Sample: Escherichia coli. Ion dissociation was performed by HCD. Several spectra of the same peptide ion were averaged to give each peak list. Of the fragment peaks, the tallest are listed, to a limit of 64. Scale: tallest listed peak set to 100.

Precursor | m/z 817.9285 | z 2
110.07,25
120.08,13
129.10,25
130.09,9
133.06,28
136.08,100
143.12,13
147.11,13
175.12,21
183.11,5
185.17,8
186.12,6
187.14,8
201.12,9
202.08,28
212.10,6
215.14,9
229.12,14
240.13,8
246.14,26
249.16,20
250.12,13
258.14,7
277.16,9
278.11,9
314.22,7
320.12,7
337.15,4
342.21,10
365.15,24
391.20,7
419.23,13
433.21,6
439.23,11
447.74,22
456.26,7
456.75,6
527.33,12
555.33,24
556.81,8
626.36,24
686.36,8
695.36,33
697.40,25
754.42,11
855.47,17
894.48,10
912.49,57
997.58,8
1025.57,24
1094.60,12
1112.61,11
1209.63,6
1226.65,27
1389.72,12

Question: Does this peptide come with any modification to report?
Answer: No, none to report.

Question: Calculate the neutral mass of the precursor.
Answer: Multiplying (m/z − 1.00728) by 2 gives a neutral mass of 1633.842 Da.

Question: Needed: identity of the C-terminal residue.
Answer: Asparagine, written N.

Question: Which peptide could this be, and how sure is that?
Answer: KGGVNVAAGTGISNYIN
Estimated confidence: almost certain, 99%
Next best: none found

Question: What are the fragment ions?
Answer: [(136.08, "immonium Y"), (912.49, "b11"), (695.36, "b15++"), (133.06, "y1"), (202.08, "internal SN"), (1226.65, "b14"), (246.14, "y2"), (697.40, "b8"), (555.33, "b6"), (626.36, "b7"), (1025.57, "b12"), (365.15, "internal SNY"), (447.74, "b11-H2O++"), (249.16, "internal YI-CO"), (855.47, "b10"), (229.12, "y2-NH3"), (419.23, "b10-H2O++"), (250.12, "internal NY-CO"), (1094.60, "b13-H2O"), (1389.72, "b15"), (527.33, "a6"), (439.23, "b5-NH3"), (1112.61, "b13"), (754.42, "b9"), (894.48, "b11-H2O"), (342.21, "b4"), (277.16, "internal YI"), (201.12, "internal IS"), (278.11, "internal NY"), (240.13, "internal GIS-H2O"), (686.36, "b15-H2O++"), (556.81, "b13++"), (997.58, "a12"), (456.26, "b5"), (258.14, "internal GIS"), (391.20, "y3-H2O"), (314.22, "a4"), (456.75, "b11++"), (186.12, "b2"), (183.11, "internal IS-H2O")]

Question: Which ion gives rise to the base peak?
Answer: It is immonium Y at m/z 136.08: the immonium ion of tyrosine.

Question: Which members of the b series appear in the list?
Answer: b2, b4, b5, b6, b7, b8, b9, b10, b11, b12, b13, b14 and b15.